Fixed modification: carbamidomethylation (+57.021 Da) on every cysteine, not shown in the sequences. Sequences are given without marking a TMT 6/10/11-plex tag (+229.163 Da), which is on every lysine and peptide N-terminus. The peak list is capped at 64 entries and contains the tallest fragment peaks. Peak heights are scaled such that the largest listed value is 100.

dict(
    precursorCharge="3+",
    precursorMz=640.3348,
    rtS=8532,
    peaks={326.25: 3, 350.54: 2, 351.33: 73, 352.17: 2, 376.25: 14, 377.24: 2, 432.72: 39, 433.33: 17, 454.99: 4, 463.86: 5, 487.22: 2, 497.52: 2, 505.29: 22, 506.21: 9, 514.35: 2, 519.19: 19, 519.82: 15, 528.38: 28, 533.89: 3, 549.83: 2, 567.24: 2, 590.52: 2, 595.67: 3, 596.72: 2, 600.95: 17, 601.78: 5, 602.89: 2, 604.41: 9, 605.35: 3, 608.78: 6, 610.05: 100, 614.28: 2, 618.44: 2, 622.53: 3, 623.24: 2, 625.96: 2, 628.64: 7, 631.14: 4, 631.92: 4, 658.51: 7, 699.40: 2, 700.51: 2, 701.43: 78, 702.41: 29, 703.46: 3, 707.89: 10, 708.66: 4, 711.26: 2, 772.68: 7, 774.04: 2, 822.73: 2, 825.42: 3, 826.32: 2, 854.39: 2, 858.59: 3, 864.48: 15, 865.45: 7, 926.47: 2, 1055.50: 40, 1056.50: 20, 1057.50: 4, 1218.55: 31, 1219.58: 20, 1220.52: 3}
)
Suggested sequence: GGYGFNTEYPVEK [almost certain]
Elemental formula: C83[13C]8H133N17[15N]2O26
Precursor mass error: -2.7 ppm
Protein's organism: Rattus norvegicus
Order not shown by the fragments: G1-N6
Peak labels: 610.05 b9^2+, 701.43 y4, 351.33 y4^2+, 1055.50 b8, 432.72 y5^2+, 1218.55 b9, 702.41 y4 M+1, 528.38 b8^2+, 505.29 y2, 1219.58 b9 M+1, 1056.50 b8 M+1, 519.19 b8-18^2+, 600.95 b9-18^2+, 864.48 y5, 376.25 y1, 707.89 b11^2+, 506.21 y2 M+1, 604.41 y3, 658.51 b10^2+, 865.45 y5 M+1, 463.86 b7^2+, 825.42 b6, 605.35 y3 M+1, 326.25 b2-18, 377.24 y1 M+1, 926.47 b7, 826.32 b6 M+1

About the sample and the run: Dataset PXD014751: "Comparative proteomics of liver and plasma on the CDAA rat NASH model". organism=Rattus norvegicus. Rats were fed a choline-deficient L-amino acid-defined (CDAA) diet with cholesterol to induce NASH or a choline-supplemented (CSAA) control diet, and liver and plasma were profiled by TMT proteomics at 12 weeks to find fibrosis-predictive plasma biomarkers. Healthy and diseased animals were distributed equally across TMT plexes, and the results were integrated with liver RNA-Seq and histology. Cleavage enzyme: trypsin. Fragment spectra were generated by CID and measured on Orbitrap Fusion Lumos. MS2 resolution: low (0.5 m/z tolerance).